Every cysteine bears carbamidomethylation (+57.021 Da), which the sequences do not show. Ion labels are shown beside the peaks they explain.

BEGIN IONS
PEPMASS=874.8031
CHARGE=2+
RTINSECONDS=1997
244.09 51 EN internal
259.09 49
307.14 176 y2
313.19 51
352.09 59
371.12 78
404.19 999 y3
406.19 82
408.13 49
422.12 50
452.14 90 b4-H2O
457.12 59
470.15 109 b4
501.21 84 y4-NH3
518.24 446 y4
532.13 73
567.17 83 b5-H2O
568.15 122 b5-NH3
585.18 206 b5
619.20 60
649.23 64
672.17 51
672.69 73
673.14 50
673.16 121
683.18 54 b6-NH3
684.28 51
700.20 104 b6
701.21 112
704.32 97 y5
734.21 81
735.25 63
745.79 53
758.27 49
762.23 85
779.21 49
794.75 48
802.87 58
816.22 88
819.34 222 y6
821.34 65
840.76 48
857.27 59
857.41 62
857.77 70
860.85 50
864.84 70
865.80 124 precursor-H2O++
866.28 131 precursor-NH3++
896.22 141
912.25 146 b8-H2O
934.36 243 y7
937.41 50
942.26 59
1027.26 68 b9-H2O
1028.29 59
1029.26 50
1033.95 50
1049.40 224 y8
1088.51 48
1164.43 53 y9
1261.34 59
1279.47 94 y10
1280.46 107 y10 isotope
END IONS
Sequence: [Gln->pyro-Glu]-QDENDDDDDWNPCK (confident, 99%)
Chemical formula: C69H93N19O33S
Matched intensity: 60%
Backbone bonds with an ion: 9 of 13
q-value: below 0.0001
Organism: Homo sapiens
Residues the ladder does not order: Q1-N4, C13-K14

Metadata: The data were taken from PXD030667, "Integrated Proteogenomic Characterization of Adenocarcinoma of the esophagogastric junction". The sample analysed here came from Homo sapiens. Digested with trypsin. Spectra were acquired on autoflex.